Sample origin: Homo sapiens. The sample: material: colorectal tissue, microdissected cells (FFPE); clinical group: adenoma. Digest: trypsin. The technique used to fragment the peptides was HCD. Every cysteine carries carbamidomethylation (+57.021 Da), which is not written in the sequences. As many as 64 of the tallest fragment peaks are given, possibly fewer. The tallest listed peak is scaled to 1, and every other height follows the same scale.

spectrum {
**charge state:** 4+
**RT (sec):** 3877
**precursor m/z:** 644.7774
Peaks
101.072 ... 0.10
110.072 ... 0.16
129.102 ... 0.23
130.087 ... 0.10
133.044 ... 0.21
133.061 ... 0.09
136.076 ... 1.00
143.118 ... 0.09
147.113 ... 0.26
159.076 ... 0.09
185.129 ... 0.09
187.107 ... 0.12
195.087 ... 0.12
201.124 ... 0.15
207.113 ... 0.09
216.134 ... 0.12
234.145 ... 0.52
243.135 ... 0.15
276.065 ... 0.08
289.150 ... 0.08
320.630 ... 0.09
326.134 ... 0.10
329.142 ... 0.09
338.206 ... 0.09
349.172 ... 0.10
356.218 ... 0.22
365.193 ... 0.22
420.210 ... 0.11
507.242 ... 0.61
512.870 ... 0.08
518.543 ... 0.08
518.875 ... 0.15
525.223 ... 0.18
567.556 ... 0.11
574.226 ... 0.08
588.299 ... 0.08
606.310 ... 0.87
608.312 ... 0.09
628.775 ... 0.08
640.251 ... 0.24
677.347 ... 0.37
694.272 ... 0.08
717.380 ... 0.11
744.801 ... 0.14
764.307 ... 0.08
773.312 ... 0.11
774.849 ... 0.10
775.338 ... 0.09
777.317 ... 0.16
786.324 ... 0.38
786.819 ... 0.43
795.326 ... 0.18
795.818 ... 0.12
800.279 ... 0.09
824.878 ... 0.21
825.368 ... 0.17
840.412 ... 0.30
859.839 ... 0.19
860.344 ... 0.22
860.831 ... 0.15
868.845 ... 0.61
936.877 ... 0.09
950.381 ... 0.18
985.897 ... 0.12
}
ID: HGGICDCQTSRDTTM[+15.9949]YAVSADSK, 99%
Elemental formula: C101H162N32O41S3
Monoisotopic mass: 2575.0737 Da
Matched intensity: 75%
Bond coverage: 17 of 22
Protein match: Mitochondrial-processing peptidase subunit alpha (PMPCA, Q10713)
Organism: Homo sapiens
Observed mass: 2575.080 Da
Peaks accounted for:
147.113: y1
234.145: y2
349.172: y3
420.210: y4
507.242: y5
606.310: y6
677.347: y7
840.412: y8
824.878: y15(2+)
195.087: b2
365.193: b4
525.223: b5
640.251: b6
320.630: b6(2+)
800.279: b7
694.272: b12(2+)
744.801: b13(2+)
795.326: b14(2+)
868.845: b15(2+)
950.381: b16(2+)
985.897: b17(2+)
129.102: y1-18
130.087: y1-17
216.134: y2-18
588.299: y6-18
786.324: b14-18(2+)
786.819: b14-17(2+)
859.839: b15-18(2+)
628.775: precursor-64(4+)
159.076: int(SA)
187.107: int(VS)
276.065: int(CD)
101.072: imm. Q
110.072: imm. H
133.044: imm. C(cam)
136.076: imm. Y
860.344: b15-18(2+) M+1